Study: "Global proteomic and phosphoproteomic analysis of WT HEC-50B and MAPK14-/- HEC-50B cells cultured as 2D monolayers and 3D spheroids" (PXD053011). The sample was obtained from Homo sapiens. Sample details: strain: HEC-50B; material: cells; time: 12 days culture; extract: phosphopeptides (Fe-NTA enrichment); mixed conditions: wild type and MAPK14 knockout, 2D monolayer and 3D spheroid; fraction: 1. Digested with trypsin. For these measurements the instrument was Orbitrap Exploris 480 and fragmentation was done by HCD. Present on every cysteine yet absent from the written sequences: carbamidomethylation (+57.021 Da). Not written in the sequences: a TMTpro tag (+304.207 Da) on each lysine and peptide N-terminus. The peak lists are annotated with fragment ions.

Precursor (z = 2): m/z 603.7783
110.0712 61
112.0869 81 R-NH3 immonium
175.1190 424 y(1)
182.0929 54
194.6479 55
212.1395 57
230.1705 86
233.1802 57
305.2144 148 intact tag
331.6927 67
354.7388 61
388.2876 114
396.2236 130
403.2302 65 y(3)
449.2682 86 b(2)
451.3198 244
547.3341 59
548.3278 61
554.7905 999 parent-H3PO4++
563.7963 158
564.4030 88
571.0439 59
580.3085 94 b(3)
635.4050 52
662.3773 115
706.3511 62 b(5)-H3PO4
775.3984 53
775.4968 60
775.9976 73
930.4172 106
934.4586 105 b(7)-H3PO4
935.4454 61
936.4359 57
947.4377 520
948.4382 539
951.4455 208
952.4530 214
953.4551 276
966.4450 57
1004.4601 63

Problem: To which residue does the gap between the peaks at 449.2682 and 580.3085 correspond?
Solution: Delta = 131.0403; match: methionine (M) (residue mass 131.0405).

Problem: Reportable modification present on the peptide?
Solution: Yes: phosphorylation on S5.

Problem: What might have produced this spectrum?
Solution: GSMGS[Phospho]LDR
P(correct): 99%
Competing matches: nothing close

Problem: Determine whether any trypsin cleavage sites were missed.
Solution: Zero missed sites.

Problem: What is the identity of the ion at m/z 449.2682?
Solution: mz=449.2682; ion=b(2); description=the first 2 residues (GS), charge 1+